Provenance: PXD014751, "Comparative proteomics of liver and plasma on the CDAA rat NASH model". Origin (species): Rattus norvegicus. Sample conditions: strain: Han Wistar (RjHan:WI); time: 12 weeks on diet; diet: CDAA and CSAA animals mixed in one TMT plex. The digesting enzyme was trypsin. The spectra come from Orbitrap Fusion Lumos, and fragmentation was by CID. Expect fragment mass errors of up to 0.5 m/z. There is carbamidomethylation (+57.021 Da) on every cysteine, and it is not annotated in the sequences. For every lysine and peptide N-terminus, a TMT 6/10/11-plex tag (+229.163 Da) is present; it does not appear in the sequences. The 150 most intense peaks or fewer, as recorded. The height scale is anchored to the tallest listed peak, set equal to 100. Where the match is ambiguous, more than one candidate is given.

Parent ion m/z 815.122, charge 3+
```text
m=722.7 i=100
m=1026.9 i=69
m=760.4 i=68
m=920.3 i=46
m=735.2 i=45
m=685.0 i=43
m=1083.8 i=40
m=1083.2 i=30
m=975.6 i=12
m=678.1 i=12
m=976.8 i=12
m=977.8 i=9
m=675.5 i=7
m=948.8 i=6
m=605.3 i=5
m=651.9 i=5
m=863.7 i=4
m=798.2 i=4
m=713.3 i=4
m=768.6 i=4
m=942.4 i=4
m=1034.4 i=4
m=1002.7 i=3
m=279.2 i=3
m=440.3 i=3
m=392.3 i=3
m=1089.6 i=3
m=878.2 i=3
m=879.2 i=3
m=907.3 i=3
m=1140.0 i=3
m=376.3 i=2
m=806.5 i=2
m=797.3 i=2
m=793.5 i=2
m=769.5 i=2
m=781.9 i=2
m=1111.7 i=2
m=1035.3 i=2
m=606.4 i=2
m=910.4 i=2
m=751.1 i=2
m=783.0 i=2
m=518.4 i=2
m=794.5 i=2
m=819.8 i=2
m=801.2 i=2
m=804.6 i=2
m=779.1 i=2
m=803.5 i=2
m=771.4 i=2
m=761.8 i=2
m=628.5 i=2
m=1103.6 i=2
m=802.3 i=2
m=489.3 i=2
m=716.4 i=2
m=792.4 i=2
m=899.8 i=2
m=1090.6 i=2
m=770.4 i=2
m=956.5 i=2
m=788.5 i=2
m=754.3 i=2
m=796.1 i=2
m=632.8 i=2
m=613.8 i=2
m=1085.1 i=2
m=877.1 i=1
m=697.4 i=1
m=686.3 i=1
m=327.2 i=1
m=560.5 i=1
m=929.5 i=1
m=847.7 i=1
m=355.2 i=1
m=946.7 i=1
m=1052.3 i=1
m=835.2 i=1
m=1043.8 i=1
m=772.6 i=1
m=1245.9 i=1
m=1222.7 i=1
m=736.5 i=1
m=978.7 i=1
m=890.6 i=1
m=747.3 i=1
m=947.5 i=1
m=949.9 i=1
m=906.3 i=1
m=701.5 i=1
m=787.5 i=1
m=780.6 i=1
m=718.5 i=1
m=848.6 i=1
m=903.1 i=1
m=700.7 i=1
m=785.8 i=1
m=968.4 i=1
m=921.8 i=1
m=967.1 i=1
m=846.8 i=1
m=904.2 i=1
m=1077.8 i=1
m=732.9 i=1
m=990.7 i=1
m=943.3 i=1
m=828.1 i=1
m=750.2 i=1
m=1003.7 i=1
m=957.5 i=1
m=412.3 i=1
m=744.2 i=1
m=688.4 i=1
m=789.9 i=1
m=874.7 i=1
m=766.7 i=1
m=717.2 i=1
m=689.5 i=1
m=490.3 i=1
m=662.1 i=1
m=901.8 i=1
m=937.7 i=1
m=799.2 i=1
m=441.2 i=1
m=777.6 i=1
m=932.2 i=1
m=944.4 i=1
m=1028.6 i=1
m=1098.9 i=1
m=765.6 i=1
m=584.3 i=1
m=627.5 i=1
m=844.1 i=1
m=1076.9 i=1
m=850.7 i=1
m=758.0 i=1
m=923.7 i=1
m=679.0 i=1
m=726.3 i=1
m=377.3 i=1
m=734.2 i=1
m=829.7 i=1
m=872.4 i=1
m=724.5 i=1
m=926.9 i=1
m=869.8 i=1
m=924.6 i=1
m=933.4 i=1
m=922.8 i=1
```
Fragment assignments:
279.2,y2+
392.3,y3+
605.3,y6+
975.6,y9+
1089.6,y10+
678.1,b10++
735.2,b11++
863.7,b13++
920.3,b14++
948.8,b15++
1026.9,b17++
1083.2,b18++
1140.0,b19++
606.4,y6+ iso1
1090.6,y10+ iso1
Interpretation: QLLLTADDRVNPCIGGVILF, almost certain
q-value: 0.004
Residues whose order the peaks leave open: Q1-V10, P12-C13, G16-V17